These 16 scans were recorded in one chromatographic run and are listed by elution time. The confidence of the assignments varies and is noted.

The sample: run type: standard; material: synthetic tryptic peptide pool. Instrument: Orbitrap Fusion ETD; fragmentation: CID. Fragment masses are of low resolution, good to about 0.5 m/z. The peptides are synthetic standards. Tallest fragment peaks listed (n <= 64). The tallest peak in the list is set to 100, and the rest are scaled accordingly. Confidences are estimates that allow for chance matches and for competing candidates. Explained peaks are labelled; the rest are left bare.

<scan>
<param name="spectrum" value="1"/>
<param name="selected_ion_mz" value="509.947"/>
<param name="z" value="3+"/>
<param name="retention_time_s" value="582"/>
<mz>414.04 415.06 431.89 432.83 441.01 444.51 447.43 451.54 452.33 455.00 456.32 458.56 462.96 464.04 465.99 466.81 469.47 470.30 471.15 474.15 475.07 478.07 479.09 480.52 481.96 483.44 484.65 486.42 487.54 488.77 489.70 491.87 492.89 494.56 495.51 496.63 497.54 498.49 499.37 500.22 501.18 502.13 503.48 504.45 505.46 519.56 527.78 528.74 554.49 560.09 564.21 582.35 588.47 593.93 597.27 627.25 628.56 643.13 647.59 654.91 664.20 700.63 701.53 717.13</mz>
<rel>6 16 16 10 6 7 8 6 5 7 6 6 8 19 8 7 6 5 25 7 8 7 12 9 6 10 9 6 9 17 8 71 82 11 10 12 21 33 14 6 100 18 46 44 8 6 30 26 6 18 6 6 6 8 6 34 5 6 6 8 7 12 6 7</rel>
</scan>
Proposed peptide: no peptide assigned

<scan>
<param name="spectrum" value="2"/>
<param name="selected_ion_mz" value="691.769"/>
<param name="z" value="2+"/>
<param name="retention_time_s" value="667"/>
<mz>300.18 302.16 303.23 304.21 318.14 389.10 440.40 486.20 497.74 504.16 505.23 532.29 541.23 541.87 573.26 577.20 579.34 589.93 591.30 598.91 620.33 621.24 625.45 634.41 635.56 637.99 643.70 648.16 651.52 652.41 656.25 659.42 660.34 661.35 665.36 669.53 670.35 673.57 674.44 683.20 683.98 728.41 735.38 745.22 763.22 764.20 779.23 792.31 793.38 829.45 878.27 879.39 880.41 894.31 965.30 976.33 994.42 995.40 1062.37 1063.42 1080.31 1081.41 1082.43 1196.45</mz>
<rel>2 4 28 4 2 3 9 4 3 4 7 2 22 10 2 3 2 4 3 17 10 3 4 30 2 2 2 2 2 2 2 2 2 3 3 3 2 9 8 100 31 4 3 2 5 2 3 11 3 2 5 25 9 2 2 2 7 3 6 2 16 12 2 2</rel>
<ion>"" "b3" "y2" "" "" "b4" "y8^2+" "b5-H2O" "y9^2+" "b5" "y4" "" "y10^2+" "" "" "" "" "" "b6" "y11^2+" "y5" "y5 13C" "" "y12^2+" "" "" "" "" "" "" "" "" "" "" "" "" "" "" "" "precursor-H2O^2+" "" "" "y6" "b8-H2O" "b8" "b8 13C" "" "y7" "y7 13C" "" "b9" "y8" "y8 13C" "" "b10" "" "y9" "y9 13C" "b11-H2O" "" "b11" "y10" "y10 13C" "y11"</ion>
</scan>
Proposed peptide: DADSDSGDDSDKR
Certainty: confident
Modifications: none
Cleavage: one end was not made by the enzyme
Residues the ladder does not order: K12-R13

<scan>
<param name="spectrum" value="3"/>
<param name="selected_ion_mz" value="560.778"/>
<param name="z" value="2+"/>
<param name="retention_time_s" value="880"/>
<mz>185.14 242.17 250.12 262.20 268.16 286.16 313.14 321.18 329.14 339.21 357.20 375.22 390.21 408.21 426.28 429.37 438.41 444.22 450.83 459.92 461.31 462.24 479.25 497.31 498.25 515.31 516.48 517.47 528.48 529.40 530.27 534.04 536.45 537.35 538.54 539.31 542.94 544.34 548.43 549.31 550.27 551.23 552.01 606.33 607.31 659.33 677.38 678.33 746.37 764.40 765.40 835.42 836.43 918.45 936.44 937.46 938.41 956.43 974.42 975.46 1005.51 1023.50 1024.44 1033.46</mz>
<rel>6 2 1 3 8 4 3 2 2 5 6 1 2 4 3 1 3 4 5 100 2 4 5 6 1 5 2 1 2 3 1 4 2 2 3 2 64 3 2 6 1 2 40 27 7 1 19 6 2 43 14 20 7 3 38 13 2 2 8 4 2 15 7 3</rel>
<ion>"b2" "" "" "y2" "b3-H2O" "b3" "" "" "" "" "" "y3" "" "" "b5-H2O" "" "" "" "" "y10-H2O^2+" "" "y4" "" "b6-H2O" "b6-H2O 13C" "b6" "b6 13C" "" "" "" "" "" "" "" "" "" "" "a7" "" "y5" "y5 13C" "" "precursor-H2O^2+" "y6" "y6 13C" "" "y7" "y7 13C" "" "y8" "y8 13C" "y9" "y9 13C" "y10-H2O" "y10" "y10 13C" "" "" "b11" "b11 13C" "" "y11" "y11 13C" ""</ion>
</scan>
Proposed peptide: PSTASAGSSLDK
Certainty: confident
Modifications: none
Cleavage: one end was not made by the enzyme
Residues the ladder does not order: none

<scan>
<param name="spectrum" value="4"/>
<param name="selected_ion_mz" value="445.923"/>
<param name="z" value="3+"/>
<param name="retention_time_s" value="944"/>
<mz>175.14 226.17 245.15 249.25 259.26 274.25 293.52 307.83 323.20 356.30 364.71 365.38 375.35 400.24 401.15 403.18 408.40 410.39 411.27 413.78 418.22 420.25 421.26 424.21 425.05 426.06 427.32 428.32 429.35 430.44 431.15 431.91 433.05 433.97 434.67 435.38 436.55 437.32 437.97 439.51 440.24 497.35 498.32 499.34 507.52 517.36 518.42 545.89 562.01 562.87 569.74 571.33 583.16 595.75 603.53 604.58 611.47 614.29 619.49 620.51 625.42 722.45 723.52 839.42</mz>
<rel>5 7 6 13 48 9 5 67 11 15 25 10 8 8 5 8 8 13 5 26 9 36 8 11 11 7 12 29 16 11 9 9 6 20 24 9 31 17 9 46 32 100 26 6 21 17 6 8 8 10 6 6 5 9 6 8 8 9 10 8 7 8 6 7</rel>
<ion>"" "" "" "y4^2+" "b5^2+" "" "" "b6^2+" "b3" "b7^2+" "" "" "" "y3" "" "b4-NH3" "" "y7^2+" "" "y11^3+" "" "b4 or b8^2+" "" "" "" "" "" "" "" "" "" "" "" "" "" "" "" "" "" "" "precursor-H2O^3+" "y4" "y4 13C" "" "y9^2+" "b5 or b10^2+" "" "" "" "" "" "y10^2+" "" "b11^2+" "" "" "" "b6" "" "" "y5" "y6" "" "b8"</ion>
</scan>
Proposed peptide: PPQPPPPQPPRK
Certainty: confident
Modifications: none
Cleavage: one end was not made by the enzyme
Residues the ladder does not order: P10-R11

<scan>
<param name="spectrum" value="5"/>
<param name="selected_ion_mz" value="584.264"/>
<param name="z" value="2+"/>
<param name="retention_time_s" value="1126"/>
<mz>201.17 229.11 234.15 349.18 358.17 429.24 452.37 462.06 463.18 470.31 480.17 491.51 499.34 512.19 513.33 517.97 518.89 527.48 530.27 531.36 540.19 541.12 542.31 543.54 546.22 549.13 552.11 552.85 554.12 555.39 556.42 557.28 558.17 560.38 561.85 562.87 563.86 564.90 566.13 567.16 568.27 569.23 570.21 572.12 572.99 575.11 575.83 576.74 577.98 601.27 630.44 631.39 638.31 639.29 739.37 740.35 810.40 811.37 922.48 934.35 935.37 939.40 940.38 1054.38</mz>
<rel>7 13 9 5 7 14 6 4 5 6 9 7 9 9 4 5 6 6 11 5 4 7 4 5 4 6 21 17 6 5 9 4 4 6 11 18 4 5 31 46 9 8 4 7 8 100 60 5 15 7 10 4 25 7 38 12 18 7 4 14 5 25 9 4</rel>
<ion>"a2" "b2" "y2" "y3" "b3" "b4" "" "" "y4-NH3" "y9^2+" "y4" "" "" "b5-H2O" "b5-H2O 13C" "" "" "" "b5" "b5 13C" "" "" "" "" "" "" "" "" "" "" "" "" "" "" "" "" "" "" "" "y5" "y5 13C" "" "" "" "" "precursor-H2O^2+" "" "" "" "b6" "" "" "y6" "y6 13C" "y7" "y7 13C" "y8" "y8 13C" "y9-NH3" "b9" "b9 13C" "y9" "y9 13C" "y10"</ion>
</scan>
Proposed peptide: LDEATASMDSK
Certainty: confident
Modifications: none
Cleavage: one end was not made by the enzyme
Residues the ladder does not order: S10-K11

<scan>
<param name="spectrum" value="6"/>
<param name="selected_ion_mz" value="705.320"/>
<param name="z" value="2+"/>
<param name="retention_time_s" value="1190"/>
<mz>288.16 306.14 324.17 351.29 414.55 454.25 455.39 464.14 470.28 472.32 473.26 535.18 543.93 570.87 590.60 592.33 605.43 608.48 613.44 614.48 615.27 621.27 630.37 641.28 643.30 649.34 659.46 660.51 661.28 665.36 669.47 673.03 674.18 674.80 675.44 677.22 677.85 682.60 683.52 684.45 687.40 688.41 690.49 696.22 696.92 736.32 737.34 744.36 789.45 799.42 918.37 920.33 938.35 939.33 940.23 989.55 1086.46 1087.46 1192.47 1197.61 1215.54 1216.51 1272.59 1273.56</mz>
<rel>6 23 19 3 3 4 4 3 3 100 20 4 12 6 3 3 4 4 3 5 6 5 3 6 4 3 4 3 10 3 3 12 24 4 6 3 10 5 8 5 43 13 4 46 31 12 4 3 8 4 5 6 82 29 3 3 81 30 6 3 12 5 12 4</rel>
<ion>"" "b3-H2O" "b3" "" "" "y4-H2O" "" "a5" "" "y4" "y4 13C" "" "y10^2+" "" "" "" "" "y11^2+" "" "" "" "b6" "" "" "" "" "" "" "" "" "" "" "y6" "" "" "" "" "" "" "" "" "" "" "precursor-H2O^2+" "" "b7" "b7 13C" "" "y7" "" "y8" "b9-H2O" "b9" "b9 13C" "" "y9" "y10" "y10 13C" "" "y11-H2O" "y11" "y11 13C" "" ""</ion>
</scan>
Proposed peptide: GHEPAEDSDPLSR
Certainty: confident
Modifications: none
Cleavage: one end was not made by the enzyme
Residues the ladder does not order: G1-H2, S8-D9, P10-R13

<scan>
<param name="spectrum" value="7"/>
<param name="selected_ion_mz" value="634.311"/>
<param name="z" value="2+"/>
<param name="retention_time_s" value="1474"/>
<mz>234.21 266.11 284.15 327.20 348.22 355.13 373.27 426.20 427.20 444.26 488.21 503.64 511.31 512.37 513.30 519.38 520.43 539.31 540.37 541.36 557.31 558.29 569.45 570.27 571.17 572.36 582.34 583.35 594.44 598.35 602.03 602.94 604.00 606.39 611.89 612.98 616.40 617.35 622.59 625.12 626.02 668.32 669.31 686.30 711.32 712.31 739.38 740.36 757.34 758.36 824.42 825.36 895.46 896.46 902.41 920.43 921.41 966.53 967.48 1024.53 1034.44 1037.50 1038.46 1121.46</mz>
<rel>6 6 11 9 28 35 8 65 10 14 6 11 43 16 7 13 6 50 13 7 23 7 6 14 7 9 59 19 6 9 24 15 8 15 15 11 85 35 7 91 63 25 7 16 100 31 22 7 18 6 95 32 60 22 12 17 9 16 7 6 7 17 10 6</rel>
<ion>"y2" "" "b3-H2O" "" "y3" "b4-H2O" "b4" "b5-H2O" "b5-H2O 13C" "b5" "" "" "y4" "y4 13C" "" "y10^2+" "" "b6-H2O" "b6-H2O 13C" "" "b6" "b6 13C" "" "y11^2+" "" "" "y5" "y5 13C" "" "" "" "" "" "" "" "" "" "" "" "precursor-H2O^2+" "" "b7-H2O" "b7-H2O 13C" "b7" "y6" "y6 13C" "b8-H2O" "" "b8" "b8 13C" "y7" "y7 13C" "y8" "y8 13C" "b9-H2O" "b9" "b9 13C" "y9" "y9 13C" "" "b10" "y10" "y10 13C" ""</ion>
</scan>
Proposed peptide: ETAAALEAYNSK
Certainty: confident
Modifications: none
Cleavage: one end was not made by the enzyme
Residues the ladder does not order: S11-K12

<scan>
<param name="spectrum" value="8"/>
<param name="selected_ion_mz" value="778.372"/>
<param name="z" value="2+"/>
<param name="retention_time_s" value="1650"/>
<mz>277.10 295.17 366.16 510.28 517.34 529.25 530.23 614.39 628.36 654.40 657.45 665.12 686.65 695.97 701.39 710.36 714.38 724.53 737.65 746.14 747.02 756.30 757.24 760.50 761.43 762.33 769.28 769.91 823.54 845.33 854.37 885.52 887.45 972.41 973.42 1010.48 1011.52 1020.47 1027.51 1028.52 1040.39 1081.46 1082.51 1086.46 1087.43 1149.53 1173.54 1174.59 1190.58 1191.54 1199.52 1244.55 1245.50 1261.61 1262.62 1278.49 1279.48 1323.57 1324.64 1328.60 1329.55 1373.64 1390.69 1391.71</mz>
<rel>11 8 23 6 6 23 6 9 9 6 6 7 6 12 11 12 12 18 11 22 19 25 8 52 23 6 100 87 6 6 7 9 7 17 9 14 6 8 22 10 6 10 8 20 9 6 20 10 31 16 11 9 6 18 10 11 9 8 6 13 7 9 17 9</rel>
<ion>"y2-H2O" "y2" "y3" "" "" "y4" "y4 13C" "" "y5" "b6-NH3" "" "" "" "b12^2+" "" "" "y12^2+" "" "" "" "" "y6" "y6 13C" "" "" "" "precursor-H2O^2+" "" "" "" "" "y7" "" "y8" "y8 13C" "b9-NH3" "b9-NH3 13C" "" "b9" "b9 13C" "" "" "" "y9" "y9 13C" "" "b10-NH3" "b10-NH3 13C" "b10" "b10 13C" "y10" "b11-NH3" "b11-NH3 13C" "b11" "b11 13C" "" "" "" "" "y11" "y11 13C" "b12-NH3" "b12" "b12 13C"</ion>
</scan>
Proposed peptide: QVELNSEKVYAEM(ox)
Certainty: confident
Modifications: oxidation on M13
Cleavage: one end was not made by the enzyme
Residues the ladder does not order: none

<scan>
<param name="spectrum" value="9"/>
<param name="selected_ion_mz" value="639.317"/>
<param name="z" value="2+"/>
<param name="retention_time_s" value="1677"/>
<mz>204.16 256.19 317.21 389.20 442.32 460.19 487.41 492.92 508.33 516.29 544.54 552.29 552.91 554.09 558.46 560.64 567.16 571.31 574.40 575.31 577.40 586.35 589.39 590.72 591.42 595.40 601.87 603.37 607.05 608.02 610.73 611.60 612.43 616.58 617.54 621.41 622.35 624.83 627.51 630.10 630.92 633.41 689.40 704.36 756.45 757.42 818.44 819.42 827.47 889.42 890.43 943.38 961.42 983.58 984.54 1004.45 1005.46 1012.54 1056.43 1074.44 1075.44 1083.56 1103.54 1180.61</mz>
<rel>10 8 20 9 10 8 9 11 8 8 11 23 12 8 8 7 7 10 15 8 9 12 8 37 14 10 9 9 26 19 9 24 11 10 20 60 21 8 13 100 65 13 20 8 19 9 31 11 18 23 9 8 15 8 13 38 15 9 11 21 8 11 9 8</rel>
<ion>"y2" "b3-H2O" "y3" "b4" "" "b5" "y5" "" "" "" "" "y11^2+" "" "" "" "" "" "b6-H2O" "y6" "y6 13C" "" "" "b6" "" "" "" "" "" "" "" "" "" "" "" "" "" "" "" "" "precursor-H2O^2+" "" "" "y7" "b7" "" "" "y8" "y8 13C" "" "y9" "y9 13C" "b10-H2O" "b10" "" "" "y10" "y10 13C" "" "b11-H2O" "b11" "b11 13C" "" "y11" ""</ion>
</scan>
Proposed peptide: SSVDAEDSGILGK
Certainty: confident
Modifications: none
Cleavage: one end was not made by the enzyme
Residues the ladder does not order: G9-I10, G12-K13

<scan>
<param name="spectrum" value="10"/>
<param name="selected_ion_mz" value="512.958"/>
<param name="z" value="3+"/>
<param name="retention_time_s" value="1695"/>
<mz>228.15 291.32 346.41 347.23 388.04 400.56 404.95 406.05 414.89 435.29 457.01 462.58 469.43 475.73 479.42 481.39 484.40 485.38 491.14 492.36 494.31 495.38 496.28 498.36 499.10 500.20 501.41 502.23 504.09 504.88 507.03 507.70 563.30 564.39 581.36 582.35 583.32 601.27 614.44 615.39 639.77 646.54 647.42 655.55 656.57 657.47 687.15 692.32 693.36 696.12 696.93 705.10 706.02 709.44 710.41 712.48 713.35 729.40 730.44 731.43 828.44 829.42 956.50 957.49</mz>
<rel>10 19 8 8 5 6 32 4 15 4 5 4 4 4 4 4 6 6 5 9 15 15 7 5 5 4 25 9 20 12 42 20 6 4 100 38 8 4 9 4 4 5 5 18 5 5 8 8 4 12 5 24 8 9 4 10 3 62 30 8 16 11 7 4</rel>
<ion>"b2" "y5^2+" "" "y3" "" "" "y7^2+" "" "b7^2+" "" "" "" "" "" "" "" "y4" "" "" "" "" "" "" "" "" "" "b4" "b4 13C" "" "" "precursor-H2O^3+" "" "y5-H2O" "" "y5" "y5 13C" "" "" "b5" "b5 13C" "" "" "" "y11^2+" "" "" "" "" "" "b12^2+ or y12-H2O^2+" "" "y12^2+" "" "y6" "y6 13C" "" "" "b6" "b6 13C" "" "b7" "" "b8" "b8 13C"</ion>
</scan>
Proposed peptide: KVC(cam)LLDVQPHTVK
Certainty: confident
Modifications: carbamidomethylation on C3
Cleavage: one end was not made by the enzyme
Residues the ladder does not order: C3-L4, T11-K13

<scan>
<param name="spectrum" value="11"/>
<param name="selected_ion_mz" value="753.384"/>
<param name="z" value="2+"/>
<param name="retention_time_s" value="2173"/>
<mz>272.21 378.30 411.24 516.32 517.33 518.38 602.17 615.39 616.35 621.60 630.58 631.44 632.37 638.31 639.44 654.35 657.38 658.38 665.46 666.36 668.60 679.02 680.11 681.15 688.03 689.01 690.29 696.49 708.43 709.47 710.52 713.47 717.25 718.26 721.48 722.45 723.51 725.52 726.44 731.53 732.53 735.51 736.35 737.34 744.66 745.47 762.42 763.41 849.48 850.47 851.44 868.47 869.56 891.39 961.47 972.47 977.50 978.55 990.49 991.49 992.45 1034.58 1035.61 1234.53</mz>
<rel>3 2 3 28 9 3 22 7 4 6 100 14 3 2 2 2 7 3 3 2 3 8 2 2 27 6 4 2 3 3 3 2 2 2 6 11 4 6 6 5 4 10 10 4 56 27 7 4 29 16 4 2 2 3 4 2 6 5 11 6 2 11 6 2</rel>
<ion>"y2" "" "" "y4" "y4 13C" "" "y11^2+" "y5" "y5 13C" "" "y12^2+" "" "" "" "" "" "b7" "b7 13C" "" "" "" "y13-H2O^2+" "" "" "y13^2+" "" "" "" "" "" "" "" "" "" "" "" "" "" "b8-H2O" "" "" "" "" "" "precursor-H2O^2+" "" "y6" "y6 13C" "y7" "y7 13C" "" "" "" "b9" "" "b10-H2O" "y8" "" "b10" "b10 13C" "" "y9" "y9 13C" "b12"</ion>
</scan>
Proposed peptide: MN(deam)GPAGKSFVPFPR
Certainty: likely

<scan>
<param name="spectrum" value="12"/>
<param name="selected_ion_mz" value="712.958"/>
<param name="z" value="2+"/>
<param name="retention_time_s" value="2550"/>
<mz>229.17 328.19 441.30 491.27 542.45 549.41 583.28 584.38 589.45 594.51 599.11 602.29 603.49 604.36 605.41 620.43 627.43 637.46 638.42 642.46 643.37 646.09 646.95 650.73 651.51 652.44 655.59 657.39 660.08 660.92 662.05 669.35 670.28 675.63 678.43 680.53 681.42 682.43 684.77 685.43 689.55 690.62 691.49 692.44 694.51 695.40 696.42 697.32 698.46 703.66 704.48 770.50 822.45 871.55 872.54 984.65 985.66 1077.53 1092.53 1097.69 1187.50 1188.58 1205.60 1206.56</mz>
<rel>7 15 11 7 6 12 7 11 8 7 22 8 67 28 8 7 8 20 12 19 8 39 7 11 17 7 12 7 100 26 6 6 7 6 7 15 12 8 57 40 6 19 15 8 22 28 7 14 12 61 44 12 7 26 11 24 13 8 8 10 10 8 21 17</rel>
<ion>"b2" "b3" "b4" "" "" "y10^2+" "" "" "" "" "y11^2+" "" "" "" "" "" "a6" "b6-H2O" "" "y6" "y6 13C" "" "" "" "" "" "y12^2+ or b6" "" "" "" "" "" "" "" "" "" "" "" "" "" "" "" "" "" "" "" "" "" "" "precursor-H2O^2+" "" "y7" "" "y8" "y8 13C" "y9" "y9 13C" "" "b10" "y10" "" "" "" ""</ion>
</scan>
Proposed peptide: DIVILTKPLVVSK
Certainty: confident
Modifications: none
Cleavage: one end was not made by the enzyme
Residues the ladder does not order: D1-I2, P8-V10, V11-K13

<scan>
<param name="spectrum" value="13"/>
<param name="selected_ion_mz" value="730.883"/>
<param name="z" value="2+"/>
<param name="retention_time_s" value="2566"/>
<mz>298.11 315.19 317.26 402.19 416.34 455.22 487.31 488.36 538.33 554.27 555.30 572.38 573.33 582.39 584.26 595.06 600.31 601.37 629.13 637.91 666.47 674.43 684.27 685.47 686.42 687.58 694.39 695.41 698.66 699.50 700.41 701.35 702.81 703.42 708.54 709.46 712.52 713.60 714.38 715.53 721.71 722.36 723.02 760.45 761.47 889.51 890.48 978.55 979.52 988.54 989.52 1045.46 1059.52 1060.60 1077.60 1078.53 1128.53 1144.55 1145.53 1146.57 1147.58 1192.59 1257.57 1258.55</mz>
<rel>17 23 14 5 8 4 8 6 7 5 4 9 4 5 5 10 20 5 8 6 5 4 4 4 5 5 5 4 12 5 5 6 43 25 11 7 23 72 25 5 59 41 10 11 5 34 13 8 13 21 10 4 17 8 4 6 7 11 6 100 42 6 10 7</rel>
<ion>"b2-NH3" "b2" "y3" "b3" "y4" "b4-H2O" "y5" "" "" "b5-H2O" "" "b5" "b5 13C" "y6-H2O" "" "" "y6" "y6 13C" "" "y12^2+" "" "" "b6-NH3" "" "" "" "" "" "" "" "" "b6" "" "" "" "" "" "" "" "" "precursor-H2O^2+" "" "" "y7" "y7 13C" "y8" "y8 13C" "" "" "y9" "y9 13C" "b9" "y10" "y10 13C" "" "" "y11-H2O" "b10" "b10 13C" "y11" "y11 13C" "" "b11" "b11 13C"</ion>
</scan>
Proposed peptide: WQSAVEC(cam)IAVLGK
Certainty: confident
Modifications: carbamidomethylation on C7
Cleavage: one end was not made by the enzyme
Residues the ladder does not order: G12-K13

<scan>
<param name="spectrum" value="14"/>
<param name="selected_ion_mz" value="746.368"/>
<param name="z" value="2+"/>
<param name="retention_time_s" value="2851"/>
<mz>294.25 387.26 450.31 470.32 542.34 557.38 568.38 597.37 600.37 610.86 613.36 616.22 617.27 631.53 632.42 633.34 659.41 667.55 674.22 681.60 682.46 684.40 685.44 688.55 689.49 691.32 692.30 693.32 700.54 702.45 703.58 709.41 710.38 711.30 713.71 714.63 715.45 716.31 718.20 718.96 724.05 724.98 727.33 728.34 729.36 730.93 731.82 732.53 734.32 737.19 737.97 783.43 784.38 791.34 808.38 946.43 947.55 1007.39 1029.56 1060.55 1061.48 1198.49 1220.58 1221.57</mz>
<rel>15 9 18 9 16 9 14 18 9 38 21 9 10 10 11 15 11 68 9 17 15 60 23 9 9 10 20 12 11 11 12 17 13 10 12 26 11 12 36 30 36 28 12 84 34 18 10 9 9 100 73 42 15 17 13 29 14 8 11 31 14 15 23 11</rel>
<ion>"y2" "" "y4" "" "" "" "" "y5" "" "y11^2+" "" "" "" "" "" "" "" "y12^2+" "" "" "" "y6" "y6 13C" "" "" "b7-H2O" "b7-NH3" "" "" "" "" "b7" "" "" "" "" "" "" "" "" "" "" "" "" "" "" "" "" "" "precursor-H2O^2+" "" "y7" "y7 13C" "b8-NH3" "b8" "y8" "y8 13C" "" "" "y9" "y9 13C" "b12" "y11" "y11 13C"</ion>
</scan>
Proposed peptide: SALCGNYVSFGVFK
Certainty: confident
Modifications: none
Residues the ladder does not order: S1-A2, C4-G5, G11-V12, F13-K14

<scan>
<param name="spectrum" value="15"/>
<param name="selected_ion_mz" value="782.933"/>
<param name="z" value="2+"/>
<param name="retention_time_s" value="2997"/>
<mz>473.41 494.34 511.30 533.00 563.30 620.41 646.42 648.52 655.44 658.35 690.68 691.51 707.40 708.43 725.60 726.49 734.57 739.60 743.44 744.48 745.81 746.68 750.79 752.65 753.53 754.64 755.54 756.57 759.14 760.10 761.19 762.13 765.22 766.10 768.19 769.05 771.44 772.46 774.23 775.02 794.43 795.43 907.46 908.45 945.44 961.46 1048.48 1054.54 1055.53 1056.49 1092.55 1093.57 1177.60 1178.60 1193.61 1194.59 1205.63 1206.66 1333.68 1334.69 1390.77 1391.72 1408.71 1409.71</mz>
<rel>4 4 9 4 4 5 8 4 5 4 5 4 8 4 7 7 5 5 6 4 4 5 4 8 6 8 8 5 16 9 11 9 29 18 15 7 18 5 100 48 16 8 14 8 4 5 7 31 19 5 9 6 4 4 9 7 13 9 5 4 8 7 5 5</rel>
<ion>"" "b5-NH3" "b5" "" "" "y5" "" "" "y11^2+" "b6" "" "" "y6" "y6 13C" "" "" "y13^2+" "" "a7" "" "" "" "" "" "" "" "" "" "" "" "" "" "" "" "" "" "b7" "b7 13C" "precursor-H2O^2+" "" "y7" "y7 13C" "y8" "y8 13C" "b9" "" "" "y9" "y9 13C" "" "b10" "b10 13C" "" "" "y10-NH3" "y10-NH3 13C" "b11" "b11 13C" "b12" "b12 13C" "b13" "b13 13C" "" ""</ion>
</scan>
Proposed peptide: PSAVRFLSSFLQGR
Certainty: confident
Modifications: none
Residues the ladder does not order: S2-A3, V4-R5

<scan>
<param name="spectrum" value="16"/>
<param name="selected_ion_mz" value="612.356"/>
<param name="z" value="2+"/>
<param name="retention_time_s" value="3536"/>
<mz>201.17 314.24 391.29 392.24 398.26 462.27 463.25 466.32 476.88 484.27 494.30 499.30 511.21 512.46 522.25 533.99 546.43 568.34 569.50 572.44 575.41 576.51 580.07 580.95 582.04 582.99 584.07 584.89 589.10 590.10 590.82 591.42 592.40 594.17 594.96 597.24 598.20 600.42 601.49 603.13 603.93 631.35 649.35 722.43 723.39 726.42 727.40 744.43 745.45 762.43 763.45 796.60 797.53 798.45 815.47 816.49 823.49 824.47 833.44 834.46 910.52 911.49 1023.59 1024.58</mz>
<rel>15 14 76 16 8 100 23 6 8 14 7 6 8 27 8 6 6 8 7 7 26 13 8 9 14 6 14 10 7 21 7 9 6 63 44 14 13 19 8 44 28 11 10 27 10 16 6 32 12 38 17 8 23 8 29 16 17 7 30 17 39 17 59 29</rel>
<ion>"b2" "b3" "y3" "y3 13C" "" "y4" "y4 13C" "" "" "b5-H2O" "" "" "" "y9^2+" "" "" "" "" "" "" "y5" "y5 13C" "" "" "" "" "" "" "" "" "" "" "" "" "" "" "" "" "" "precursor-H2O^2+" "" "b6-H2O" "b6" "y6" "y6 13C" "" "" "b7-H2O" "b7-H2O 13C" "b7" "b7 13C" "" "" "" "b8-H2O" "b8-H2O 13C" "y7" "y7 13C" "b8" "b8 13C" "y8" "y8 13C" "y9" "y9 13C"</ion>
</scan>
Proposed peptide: SILSTFLAPFK
Certainty: confident
Modifications: none
Cleavage: one end was not made by the enzyme
Residues the ladder does not order: S1-I2, P9-K11